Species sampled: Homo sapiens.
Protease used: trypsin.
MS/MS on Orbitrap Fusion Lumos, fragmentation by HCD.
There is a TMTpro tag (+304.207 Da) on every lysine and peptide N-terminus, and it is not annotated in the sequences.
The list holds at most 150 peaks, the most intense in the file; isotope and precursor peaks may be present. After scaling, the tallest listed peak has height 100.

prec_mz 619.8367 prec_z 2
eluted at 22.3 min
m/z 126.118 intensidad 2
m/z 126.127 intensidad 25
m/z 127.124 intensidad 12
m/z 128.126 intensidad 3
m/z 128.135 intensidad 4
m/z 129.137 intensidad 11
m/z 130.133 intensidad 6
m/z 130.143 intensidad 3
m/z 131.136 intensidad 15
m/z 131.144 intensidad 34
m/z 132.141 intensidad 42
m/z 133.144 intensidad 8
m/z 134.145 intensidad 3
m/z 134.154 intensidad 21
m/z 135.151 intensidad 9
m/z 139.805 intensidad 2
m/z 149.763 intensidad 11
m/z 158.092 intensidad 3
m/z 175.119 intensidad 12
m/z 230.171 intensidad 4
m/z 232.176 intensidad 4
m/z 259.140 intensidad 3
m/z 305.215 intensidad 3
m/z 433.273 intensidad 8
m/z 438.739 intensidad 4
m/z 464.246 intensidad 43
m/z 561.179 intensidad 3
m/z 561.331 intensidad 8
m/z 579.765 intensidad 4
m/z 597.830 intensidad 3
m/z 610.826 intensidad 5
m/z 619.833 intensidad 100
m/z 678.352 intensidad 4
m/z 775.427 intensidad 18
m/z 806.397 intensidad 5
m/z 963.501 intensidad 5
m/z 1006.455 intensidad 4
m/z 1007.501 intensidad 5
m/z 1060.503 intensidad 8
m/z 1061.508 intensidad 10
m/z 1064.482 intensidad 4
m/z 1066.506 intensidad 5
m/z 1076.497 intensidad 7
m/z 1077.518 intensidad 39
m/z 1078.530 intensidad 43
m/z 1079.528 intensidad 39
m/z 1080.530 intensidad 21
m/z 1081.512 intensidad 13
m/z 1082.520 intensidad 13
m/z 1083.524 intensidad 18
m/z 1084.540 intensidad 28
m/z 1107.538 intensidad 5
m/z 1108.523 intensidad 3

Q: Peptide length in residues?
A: Residues: 8.

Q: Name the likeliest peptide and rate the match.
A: QQVDTSTR
How sure: secure

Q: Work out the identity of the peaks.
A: reporter = 126.118, reporter = 126.127, reporter = 127.124, reporter = 128.126, reporter = 128.135, reporter = 129.137, reporter = 130.133, reporter = 130.143, reporter = 131.136, reporter = 131.144, reporter = 132.141, reporter = 133.144, reporter = 134.145, reporter = 134.154, reporter = 135.151, y1-17 = 158.092, y1 = 175.119, y2-17 = 259.140, tag ion = 305.215, b1 = 433.273, y4 = 464.246, b2 = 561.331, precursor-18^2 = 610.826, precursor^2 = 619.833, b4 = 775.427, y7 = 806.397, b6 = 963.501